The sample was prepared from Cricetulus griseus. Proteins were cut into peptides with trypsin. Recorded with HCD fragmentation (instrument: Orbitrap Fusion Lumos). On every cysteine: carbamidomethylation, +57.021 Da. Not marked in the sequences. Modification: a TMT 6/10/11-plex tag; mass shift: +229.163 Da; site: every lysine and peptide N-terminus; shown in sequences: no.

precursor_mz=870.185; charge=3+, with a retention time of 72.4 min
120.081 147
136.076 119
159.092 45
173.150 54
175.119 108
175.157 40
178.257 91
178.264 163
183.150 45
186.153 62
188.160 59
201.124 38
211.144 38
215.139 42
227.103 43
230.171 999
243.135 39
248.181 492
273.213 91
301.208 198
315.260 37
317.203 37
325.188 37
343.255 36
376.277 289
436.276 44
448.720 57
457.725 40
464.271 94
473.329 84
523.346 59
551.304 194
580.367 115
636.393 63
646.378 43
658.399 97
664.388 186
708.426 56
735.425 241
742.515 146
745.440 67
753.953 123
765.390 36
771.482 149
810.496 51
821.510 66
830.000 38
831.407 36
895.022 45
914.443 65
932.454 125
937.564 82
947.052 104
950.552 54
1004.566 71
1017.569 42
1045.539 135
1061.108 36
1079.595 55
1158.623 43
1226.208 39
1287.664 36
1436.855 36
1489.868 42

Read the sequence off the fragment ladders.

Since the precursor at m/z 870.185 has charge 3+, its neutral mass is 2607.533 Da.

With water plus a proton (19.018) as the starting point, the y ladder from the C-terminus reads:
y1 376.277: +357.259 = K(+229.16)
y2 523.346: +147.069 = F
y3 580.367: +57.021 = G
y4 708.426: +128.059 = Q
y5 821.510: +113.084 = L/I
y6 950.552: +129.042 = E
y7 1079.595: +129.043 = E
y8 1436.855: +357.260 = K(+229.16)
From the last y ion to the whole peptide (MH+): 1171.69 = an open gap

b series, read from the N-terminus, starting from a proton (1.007):
b1 301.208: +300.201 = A with the terminal +229.16
b2 464.271: +163.063 = Y
b3 551.304: +87.033 = S
b4 664.388: +113.084 = L/I
b5 735.425: +71.037 = A

Between the cleavages of b 735.425 and y 1436.855, by the precursor mass: 437.27 = an open gap

Putting the steps together: AYSLA[gap 437.27]KEELQGFK. This is not a full sequence. Each L may be isoleucine.

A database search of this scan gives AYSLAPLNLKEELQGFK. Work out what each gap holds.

The gap of 437.27 is PLNL, calculated 437.264.
Calculated mass 2607.524 Da; observed 2607.533 Da.

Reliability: 0.99
Assigned peaks: {"y1": 376.28, "y2": 523.35, "y3": 580.37, "y4": 708.43, "y5": 821.51, "y6": 950.55, "y7": 1079.60, "y8": 1436.86, "y12++": 937.56, "b1": 301.21, "b2": 464.27, "b3": 551.30, "b4": 664.39, "b5": 735.43, "b11++": 830.00, "b4-H2O": 646.38, "a1": 273.21, "a2": 436.28, "a4": 636.39, "int(PLN)": 325.19, "imm F": 120.08, "imm Y": 136.08, "intact tag": 230.17}